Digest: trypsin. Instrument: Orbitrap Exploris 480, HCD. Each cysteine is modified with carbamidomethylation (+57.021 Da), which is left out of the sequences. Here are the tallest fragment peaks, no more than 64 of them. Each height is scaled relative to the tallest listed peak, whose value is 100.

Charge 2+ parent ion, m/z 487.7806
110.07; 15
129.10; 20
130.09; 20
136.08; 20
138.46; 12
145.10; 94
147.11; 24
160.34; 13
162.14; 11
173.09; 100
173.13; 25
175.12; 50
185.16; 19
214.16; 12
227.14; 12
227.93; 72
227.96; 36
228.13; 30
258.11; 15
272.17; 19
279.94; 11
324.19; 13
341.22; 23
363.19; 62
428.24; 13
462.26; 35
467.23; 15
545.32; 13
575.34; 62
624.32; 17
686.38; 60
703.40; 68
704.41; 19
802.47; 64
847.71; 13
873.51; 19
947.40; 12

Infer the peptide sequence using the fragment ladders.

Precursor m/z = 487.7806, charge = 2+, neutral mass = 973.547 Da.

y ions in order from the C-terminus, measured from water plus a proton (19.018):
y1 147.11: +128.09 = K
y3 363.19: +216.08 = perhaps D + T, or E + S (order unknown)
y4 462.26: +99.07 = V
y5 575.34: +113.08 = L/I
y6 703.40: +128.06 = Q
y7 802.47: +99.07 = V
y8 873.51: +71.04 = A
Subtract the last y ion from the whole peptide (MH+): 101.04 = T

Putting the steps together: TAVQLV[216.08 Da]K. This is not a full sequence. Any L could be I.

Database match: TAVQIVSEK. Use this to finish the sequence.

The gap of 216.08 is SE, calculated 216.075.
The peptide's calculated mass is 973.544 Da.

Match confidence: 99%
Annotation: y1-H2O 129.10, y1-NH3 130.09, a2 145.10, y1 147.11, b2 173.09, VQ internal 228.13, VQI internal 341.22, y3 363.19, y4 462.26, y5 575.34, y6-NH3 686.38, y6 703.40, y7 802.47, y8 873.51